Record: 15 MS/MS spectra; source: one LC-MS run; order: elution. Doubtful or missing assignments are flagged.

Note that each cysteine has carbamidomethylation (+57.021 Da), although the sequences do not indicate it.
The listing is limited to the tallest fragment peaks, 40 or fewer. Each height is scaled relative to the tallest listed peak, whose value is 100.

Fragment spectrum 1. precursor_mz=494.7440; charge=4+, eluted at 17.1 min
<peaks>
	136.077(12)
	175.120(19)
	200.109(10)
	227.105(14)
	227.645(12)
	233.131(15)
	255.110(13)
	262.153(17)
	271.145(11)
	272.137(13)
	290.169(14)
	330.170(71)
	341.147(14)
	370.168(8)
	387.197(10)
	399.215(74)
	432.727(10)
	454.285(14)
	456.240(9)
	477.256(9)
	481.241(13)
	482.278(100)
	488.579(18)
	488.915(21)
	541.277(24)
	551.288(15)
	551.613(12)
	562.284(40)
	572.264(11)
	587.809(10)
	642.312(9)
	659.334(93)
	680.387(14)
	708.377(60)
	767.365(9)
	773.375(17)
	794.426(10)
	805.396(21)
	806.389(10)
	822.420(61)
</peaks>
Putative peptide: ITNNSSDPFLNGGPYHSR
Match confidence: 90%
Other candidates: n/a
Stretches of unproven order: I1-N4, S5-N11
What each peak is: 136.077 = imm Y, 175.120 = y(1), 200.109 = y(3)^2, 262.153 = y(2), 330.170 = y(5)^2, 387.197 = y(7)^2, 399.215 = y(3), 562.284 = y(4), 642.312 = y(5)-NH3, 659.334 = y(5), 767.365 = y(14)^2, 773.375 = y(7)

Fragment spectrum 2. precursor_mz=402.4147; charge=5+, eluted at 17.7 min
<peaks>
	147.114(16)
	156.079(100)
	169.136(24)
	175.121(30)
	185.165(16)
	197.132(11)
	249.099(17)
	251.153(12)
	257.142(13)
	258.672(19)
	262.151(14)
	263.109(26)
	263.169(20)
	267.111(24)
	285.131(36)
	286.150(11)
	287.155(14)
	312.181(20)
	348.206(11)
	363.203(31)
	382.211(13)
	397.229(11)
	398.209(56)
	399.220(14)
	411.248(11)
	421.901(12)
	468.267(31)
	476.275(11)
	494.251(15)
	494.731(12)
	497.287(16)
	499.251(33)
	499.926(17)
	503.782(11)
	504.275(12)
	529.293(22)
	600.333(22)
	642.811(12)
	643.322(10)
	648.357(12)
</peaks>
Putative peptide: HFVDSHHQKPVNAIIEH
Match confidence: 50%
Other candidates: other, 50%
What each peak is: 156.079 = y(1), 257.142 = a(2), 267.111 = y(2)-H2O, 382.211 = int(PVNA), 398.209 = y(3), 494.731 = b(8)^2, 499.926 = b(13)^3

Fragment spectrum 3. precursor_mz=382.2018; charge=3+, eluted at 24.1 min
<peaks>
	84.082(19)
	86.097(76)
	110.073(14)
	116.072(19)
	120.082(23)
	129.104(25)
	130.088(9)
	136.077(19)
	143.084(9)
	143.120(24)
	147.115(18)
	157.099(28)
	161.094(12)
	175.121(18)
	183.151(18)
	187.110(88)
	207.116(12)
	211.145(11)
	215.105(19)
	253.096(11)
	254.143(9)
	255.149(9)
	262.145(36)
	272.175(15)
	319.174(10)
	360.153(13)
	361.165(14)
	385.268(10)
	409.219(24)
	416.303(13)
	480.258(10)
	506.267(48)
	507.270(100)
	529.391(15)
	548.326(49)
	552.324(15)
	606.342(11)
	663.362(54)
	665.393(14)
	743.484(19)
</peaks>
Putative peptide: GLDHELAFSR
Match confidence: 55%
Other candidates: other, 45%
What each peak is: 86.097 = imm L/I, 110.073 = imm H, 120.082 = imm F, 143.120 = a(2), 175.121 = y(1), 409.219 = y(3), 480.258 = y(4)

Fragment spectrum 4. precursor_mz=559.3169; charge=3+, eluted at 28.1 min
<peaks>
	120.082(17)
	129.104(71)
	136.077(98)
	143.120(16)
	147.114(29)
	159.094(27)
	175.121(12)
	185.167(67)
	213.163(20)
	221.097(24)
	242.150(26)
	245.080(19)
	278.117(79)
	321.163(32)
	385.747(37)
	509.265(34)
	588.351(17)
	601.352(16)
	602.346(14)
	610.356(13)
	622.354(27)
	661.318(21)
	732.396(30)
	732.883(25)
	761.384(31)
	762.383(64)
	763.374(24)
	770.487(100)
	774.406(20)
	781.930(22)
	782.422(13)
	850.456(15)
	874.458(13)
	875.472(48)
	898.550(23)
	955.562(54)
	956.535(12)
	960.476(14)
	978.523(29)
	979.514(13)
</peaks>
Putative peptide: IVDELKQEVISTSSK
Match confidence: 99%
Other candidates: n/a
Stretches of unproven order: D3-E4, L5-K6, E8-V9, S11-S14
What each peak is: 129.104 = y(1)-H2O, 147.114 = y(1), 185.167 = a(2), 213.163 = b(2), 509.265 = y(5), 601.352 = y(11)-H2O^2, 610.356 = y(11)^2, 622.354 = y(6), 732.396 = y(13)^2, 781.930 = y(14)^2, 850.456 = y(8), 978.523 = y(9)

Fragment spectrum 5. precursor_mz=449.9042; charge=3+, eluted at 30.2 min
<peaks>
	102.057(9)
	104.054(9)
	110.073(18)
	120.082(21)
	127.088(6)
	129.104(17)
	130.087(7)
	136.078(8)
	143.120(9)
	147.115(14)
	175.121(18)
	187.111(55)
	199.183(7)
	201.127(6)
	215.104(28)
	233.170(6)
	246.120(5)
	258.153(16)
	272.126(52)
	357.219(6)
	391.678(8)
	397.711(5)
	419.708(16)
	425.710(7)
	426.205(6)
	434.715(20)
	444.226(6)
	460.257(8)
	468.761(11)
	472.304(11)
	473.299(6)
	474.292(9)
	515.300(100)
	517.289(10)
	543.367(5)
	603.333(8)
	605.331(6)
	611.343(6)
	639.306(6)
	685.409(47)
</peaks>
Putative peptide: QGEPPEVHWLR
Match confidence: 70%
Other candidates: other, 30%
What each peak is: 102.057 = imm E, 110.073 = imm H, 175.121 = y(1), 444.226 = precursor-NH3^3, 468.761 = y(7)^2, 474.292 = y(3), 517.289 = y(8)^2, 611.343 = y(4)

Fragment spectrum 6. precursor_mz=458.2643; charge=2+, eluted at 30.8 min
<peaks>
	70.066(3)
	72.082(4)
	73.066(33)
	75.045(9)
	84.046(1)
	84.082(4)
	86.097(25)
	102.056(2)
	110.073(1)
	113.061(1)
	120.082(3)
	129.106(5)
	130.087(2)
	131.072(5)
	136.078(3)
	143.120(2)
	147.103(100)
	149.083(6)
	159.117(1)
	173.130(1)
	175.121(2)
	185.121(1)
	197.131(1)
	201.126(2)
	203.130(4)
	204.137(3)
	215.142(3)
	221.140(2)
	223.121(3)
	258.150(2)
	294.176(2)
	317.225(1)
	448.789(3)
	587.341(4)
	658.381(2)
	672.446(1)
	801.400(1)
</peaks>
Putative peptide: SGIAPAMLR
Match confidence: 35%
Other candidates: other, 65%
What each peak is: 70.066 = imm P, 86.097 = imm L/I, 175.121 = y(1), 258.150 = b(3), 294.176 = y(5)^2, 587.341 = y(5), 658.381 = y(6)

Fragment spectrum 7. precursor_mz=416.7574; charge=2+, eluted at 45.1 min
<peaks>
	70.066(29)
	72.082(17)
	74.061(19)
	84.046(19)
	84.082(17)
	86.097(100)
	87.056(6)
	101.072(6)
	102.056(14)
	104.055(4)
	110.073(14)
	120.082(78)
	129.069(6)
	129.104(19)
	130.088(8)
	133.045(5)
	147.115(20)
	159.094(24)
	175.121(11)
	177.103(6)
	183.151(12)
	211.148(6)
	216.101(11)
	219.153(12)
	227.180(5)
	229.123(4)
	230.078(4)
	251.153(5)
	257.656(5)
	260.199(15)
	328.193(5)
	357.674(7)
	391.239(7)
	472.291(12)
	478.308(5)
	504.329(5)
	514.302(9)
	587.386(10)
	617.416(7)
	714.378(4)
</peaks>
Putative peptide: TNILMLK
Match confidence: 45%
Other candidates: TNLLMLK, 45%; AGSLLMLK, 5%
What each peak is, taking the likeliest candidate: 74.061 = a(1), 84.082 = imm K-NH3, 86.097 = imm L/I, 87.056 = imm N, 104.055 = imm M, 129.104 = y(1)-H2O, 130.088 = y(1)-NH3, 147.115 = y(1), 216.101 = b(2), 260.199 = y(2), 391.239 = y(3), 504.329 = y(4), 617.416 = y(5)

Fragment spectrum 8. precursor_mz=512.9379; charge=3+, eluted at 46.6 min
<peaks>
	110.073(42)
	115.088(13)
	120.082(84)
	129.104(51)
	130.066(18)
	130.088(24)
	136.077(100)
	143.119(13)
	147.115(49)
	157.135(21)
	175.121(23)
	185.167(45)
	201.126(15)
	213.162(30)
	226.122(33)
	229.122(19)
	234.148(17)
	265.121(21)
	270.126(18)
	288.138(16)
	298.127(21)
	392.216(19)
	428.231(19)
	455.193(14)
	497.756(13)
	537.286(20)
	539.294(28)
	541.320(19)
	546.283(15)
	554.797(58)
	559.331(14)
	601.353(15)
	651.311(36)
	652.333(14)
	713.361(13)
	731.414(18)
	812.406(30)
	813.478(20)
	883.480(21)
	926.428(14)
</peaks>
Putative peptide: EWLPQNDLLGHSK
Match confidence: 99%
Other candidates: n/a
Stretches of unproven order: E1-L3, P4-Q5, N6-L8, G10-H11
What each peak is: 110.073 = imm H, 129.104 = y(1)-H2O, 130.088 = y(1)-NH3, 147.115 = y(1), 234.148 = y(2), 288.138 = a(2), 428.231 = y(4), 455.193 = int(PQND), 497.756 = y(9)-NH3^2, 541.320 = y(5), 546.283 = y(10)-NH3^2, 554.797 = y(10)^2, 652.333 = b(11)^2, 883.480 = y(8)

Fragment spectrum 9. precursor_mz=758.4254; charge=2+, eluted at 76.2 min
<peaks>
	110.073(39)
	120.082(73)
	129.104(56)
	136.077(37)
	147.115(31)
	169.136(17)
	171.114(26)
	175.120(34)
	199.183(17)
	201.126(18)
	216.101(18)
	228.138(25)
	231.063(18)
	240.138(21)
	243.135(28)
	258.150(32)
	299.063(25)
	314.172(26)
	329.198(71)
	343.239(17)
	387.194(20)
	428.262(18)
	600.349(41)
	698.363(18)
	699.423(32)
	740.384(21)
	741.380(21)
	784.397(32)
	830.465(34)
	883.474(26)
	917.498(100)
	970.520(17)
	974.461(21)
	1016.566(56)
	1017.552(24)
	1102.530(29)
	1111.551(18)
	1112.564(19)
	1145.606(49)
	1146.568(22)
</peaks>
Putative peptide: LSGLEVSMVTAVPGR
Match confidence: 99%
Other candidates: n/a
Stretches of unproven order: L1-S2, P13-G14
What each peak is: 175.120 = y(1), 201.126 = b(2), 240.138 = b(3)-H2O, 258.150 = b(3), 329.198 = y(3), 387.194 = int(SGLE), 428.262 = y(4), 600.349 = y(6), 699.423 = y(7), 830.465 = y(8), 917.498 = y(9), 1016.566 = y(10), 1017.552 = b(10), 1145.606 = y(11)

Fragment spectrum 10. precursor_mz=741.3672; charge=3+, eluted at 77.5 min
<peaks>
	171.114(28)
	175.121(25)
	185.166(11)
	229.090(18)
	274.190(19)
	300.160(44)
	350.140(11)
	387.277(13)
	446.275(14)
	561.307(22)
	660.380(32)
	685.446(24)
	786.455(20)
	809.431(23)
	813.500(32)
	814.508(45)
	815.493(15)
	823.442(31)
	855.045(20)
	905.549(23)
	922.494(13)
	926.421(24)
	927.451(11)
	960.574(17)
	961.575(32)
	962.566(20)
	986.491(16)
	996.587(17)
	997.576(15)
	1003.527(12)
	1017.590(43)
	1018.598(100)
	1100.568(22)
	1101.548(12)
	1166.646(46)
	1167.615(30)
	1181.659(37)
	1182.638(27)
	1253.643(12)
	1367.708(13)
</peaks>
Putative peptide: DGLMIHSGDPVNYYVDTAVR
Match confidence: 90%
Other candidates: n/a
Stretches of unproven order: D1-D9, P10-V11, T17-A18
What each peak is: 175.121 = y(1), 274.190 = y(2), 446.275 = y(4), 561.307 = y(5), 660.380 = y(6), 823.442 = y(7), 926.421 = b(9), 986.491 = y(8), 1100.568 = y(9)

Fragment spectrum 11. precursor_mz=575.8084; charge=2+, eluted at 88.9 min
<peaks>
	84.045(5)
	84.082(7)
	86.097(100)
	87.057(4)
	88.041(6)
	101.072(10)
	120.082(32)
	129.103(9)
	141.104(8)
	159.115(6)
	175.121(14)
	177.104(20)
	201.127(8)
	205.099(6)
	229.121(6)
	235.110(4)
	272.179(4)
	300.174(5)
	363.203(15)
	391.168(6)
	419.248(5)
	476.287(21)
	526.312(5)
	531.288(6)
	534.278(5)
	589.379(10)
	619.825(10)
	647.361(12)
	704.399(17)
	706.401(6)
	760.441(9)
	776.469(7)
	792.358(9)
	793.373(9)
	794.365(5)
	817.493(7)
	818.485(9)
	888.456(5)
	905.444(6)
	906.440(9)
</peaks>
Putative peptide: FDQIIDMLR
Match confidence: 85%
Other candidates: other, 15%
Stretches of unproven order: F1-Q3, M7-L8
What each peak is: 84.045 = imm Q-NH3, 86.097 = imm L/I, 88.041 = imm D, 101.072 = imm Q, 120.082 = imm F, 175.121 = y(1), 201.127 = int(ID-CO), 229.121 = int(ID), 235.110 = a(2), 391.168 = b(3), 419.248 = y(3), 534.278 = y(4), 647.361 = y(5), 760.441 = y(6)

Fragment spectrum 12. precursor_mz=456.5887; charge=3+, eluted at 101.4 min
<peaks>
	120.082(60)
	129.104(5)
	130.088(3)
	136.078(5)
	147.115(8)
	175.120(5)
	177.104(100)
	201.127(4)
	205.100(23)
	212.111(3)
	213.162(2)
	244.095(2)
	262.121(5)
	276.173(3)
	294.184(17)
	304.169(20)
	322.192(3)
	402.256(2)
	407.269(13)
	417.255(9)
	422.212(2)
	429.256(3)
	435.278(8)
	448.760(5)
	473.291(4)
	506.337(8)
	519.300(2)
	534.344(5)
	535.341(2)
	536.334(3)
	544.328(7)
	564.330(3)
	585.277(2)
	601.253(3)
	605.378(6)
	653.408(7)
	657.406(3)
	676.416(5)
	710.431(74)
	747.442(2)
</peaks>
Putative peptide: EGVATYAAAVLFR
Match confidence: 85%
Other candidates: other, 15%
Stretches of unproven order: E1-Y6
What each peak is: 120.082 = imm F, 136.078 = imm Y, 175.120 = y(1), 322.192 = y(2), 435.278 = y(3), 534.344 = y(4), 605.378 = y(5), 676.416 = y(6), 747.442 = y(7)

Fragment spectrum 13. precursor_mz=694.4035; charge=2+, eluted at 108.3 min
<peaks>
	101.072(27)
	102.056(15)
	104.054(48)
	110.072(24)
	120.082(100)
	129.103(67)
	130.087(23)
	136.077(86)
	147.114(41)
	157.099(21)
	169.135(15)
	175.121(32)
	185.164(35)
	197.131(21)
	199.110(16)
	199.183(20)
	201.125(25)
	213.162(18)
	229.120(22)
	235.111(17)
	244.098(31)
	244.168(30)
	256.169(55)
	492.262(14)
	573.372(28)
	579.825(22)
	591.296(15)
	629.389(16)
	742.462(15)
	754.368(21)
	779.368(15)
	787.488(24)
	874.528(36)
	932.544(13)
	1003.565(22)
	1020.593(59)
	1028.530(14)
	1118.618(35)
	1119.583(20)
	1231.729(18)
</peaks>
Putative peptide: GVLDESTIATILR
Match confidence: 99%
Other candidates: n/a
Stretches of unproven order: G1-V2, S6-I8, A9-L12
What each peak is: 102.056 = imm E, 129.103 = a(2), 157.099 = b(2), 175.121 = y(1), 573.372 = y(5), 874.528 = y(8), 1003.565 = y(9), 1118.618 = y(10)

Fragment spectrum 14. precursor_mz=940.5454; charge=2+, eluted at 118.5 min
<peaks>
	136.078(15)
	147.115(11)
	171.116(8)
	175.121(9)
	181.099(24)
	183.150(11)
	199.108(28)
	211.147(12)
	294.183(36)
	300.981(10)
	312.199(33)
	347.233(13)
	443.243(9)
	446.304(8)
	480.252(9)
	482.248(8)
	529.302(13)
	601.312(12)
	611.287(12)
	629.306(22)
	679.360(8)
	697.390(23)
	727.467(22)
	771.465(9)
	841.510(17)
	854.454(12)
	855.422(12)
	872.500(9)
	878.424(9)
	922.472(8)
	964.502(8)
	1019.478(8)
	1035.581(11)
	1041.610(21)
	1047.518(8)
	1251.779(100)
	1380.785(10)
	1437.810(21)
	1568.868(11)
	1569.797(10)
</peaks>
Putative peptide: PTIMGEPITVNPALVSLK
Match confidence: 99%
Other candidates: n/a
Stretches of unproven order: P1-T2, P7-I8, T9-V10, P12-L14, S16-L17
What each peak is: 147.115 = y(1), 171.116 = a(2), 181.099 = b(2)-H2O, 199.108 = b(2), 294.183 = b(3)-H2O, 347.233 = y(3), 446.304 = y(4), 482.248 = b(5)-H2O, 611.287 = b(6)-H2O, 629.306 = b(6), 727.467 = y(7), 841.510 = y(8), 922.472 = b(9)-H2O, 1041.610 = y(10), 1251.779 = y(12), 1380.785 = y(13), 1437.810 = y(14), 1568.868 = y(15)

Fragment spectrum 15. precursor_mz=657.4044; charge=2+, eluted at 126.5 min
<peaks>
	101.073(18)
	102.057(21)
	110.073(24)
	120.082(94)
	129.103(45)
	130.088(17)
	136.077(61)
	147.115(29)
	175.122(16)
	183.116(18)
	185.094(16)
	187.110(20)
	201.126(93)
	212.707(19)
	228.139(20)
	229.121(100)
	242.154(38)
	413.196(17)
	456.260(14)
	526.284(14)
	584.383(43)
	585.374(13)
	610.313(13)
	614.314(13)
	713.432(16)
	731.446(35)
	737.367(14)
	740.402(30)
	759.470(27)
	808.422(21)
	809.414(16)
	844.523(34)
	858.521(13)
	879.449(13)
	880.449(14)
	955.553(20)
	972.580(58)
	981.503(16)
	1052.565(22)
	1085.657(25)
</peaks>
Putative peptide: EVLQLFPINIK
Match confidence: 99%
Other candidates: n/a
Stretches of unproven order: E1-V2, P7-I10
What each peak is: 102.057 = a(1), 120.082 = imm F, 129.103 = y(1)-H2O, 130.088 = y(1)-NH3, 147.115 = y(1), 201.126 = a(2), 229.121 = b(2), 584.383 = y(5), 731.446 = y(6), 844.523 = y(7), 955.553 = y(8)-NH3, 972.580 = y(8), 1085.657 = y(9)

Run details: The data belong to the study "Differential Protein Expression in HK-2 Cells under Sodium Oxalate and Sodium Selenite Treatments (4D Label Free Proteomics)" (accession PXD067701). Organism of origin: Homo sapiens. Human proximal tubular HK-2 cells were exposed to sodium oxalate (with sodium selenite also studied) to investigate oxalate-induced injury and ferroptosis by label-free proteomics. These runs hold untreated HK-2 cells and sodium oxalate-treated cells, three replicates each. Sample details: strain: HK-2; material: cells. Proteins were digested with trypsin. Fragmentation by HCD; spectra measured on Q Exactive.